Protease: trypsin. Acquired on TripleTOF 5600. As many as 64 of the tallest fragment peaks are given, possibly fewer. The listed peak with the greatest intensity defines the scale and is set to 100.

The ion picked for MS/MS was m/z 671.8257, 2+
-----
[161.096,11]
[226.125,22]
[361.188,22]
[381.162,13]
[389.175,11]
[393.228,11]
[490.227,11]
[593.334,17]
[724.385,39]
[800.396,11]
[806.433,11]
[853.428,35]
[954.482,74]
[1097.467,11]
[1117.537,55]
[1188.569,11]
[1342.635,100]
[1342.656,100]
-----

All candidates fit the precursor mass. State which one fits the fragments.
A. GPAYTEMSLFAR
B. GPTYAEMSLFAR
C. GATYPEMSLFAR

Answer: A
Counting the matched b and y ions gives 9 for A, 6 for B and 5 for C.

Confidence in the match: 99%
Identified fragments: y3 = 393.228, y5 = 593.334, y6 = 724.385, y7 = 853.428, y8 = 954.482, y9 = 1117.537, y10 = 1188.569, b4 = 389.175, b5 = 490.227, a4 = 361.188, parent = 1342.656